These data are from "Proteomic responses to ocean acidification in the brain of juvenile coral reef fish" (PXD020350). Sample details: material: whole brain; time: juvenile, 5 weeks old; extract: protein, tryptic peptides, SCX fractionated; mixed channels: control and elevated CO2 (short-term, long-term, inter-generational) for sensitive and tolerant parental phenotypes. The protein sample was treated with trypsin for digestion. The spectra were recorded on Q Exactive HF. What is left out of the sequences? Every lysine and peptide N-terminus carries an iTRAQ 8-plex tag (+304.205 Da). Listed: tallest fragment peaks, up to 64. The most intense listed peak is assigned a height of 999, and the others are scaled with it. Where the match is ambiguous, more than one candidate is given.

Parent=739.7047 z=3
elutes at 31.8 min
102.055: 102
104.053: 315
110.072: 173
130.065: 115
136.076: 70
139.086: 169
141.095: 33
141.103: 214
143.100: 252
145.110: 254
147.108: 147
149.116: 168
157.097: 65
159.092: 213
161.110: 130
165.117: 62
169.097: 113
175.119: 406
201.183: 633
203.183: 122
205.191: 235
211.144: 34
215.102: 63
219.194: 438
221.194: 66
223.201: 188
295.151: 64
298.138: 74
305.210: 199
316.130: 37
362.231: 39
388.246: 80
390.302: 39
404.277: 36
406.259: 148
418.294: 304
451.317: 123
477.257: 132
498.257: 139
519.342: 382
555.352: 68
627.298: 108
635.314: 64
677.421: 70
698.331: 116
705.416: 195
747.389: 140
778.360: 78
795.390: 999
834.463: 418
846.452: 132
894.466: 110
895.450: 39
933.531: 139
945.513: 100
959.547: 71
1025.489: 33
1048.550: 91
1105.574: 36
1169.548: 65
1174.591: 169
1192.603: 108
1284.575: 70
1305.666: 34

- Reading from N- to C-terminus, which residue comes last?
  R = arginine.

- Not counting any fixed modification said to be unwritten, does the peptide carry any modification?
  Modifications to report: none.

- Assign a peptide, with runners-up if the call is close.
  {"TLWEVDGSMVPAEWHR": "99%"}

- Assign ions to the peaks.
  795.390 = y6, 834.463 = b4, 175.119 = y1, 519.342 = b2, 104.053 = imm M, 141.103 = int PA-CO, 159.092 = imm W, 305.210 = whole tag, 705.416 = b3, 110.072 = imm H, 1174.591 = b8-H2O, 406.259 = b1, 498.257 = y3, 933.531 = b5, 698.331 = y5, 169.097 = int PA, 894.466 = y7, 627.298 = y4, 1192.603 = b8, 102.055 = imm E, 1048.550 = b6, 778.360 = y6-NH3, 298.138 = int PAE, 1284.575 = y11, 677.421 = a3, 1169.548 = y10, 295.151 = y2-NH3, 215.102 = int VD, 316.130 = int WE, 1105.574 = b7, 1305.666 = b9-H2O, 1025.489 = y8

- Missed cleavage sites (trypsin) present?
  No missed sites.